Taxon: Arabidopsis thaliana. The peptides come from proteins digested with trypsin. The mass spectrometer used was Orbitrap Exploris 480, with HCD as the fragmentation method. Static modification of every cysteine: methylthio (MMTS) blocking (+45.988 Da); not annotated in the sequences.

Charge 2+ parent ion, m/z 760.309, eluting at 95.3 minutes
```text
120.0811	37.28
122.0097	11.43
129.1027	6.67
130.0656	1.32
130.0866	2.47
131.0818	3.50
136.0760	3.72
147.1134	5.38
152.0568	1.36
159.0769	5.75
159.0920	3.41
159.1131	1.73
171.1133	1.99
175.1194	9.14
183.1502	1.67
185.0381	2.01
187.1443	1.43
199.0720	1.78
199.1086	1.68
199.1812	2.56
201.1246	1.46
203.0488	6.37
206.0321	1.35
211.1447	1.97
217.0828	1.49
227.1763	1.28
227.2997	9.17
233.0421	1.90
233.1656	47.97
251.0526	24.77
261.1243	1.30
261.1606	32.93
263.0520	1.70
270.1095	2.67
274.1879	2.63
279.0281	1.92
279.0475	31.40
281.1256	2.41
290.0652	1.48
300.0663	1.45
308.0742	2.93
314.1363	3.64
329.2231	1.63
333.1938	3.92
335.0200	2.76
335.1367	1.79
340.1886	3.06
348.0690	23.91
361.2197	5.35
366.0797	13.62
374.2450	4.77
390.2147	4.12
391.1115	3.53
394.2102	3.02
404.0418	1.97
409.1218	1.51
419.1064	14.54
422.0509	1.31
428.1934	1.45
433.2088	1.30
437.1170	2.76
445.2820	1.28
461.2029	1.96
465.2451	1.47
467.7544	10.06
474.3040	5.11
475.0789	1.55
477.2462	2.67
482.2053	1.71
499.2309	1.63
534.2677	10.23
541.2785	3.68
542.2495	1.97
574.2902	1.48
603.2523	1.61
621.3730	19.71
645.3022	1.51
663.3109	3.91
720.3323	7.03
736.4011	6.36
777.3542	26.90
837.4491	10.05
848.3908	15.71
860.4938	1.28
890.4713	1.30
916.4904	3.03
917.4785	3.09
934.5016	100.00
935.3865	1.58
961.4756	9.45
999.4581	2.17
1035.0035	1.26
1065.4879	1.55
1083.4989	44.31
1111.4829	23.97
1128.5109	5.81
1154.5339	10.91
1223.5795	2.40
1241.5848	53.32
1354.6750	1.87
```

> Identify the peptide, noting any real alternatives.
CESACPTDFLSVR
Conf.: secure, 99%

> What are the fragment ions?
y1 175.1194
y2 274.1879
y3 361.2197
y4 474.3040
y5 621.3730
y6 736.4011
y7 837.4491
y8 934.5016
y8(2+) 467.7544
y9 1083.4989
y9(2+) 542.2495
y10 1154.5339
b2 279.0475
b3 366.0797
b4 437.1170
y8-H2O 916.4904
y8-NH3 917.4785
y9-H2O 1065.4879
b3-H2O 348.0690
b4-H2O 419.1064
a1 122.0097
a2 251.0526
a4 409.1218
internal SA-CO 131.0818
internal SA 159.0769
internal PT-CO 171.1133
internal ES-H2O 199.0720
internal PT 199.1086
internal LS 201.1246
internal ES 217.0828
internal FL-CO 233.1656
internal FL 261.1606
internal SAC-H2O 290.0652
internal SAC 308.0742
internal PTD 314.1363
internal PTDF 461.2029
internal PTDFL 574.2902
imm F 120.0811

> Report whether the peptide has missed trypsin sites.
None present.

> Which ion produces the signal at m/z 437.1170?
It is b4 at m/z 437.1170: the first 4 residues (CESA), charge 1+.

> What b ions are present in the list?
b2, b3 and b4.

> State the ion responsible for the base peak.
Assignment for m/z 934.5016: y8, i.e. the last 8 residues (PTDFLSVR), charge 1+.